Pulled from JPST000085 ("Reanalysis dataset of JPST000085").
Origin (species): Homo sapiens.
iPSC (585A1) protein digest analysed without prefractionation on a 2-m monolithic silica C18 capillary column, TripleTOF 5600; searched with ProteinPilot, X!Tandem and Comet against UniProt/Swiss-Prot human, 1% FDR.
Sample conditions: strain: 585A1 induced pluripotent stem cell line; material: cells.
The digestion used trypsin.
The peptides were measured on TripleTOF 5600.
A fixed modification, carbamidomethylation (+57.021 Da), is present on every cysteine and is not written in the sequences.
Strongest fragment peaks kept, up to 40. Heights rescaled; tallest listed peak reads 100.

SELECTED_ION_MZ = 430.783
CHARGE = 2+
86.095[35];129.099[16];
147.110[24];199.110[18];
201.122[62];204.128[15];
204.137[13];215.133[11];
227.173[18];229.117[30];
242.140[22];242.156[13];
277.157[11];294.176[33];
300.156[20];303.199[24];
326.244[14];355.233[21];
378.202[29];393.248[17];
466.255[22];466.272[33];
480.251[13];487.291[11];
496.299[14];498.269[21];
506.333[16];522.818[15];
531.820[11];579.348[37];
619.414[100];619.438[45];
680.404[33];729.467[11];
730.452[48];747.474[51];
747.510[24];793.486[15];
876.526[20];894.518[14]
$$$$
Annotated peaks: 294.176 -> y2+ +FK; 393.248 -> y3+ +V; 506.333 -> y4+ +L; 619.414 -> y5+ +L; 747.474 -> y6+ +Q; 355.233 -> b3+ +IQL; 277.157 -> y2-NH3+; 730.452 -> y6-NH3+; 326.244 -> int(LLV); 86.095 -> Imm-L/I
Peptide call: IQLLVFK
P(correct): 99%
Elemental formula: C43H73N9O9 | Calculated mass: 859.5531 Da | Share of listed intensity explained: 35% | Bonds covered: 5 of 6 | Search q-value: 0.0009 | Source protein: Eukaryotic translation initiation factor 3 subunit L (EIF3L, Q9Y262) | Location: 488-494 | Species: Homo sapiens | Order not shown by the fragments: F6-K7